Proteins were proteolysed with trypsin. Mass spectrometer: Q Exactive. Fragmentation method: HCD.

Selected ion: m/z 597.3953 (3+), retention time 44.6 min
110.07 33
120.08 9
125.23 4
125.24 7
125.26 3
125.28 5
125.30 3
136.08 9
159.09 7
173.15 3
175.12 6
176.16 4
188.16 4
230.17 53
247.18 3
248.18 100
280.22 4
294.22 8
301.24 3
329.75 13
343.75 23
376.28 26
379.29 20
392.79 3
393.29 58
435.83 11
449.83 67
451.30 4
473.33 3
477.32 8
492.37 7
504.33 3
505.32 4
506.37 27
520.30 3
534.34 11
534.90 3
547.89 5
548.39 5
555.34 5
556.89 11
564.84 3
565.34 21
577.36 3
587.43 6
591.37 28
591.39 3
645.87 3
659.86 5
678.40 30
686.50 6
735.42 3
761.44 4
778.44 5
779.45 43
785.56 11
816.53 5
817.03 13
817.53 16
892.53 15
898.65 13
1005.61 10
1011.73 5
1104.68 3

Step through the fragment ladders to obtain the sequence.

Precursor (3+) at m/z 597.3953: neutral mass 1789.164 Da.

From the C-terminus, the y series, with water plus one proton (19.018) as its origin:
y1 376.28: +357.26 = K(+229.16)
y2 477.32: +101.04 = T
y3 534.34: +57.02 = G
y4 591.37: +57.03 = G
y5 678.40: +87.03 = S
y6 779.45: +101.05 = T
y7 892.53: +113.08 = L/I
y8 1005.61: +113.08 = L/I
y9 1104.68: +99.07 = V
From the last y ion up to MH+: 685.49 = a gap (could be K(+229.16) + V, after taking off the terminal +229.16, in either order)

b-ion series, N-terminus onward, starting at 1.007 (a proton):
b1 587.43: +586.42 = K(+229.16) with the terminal +229.16
b2 686.50: +99.07 = V
b3 785.56: +99.06 = V
b4 898.65: +113.09 = L/I
b5 1011.73: +113.08 = L/I

So the match is [TMT6plex]-K[TMT6plex]VVLITSGGTK[TMT6plex], and its mass works out to 1789.165 Da. The mass differences alone cannot distinguish L from I.

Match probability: 0.99
Ion assignments:
b4++	449.83
b3++	393.29
intact tag	230.17
y6+	779.45
y5+	678.40
y4+	591.37
b5++	506.37
y1+	376.28
b2++	343.75
y7+	892.53
b4+	898.65
y3+	534.34
b6++	556.89
b3+	785.56
y8+	1005.61
y2+	477.32
b1++	294.22
b1+	587.43
b2+	686.50
b5+	1011.73
b6-H2O++ isotope	548.39
b6-H2O++	547.89
y6-H2O+	761.44
precursor-H2O+++	591.39
y9+	1104.68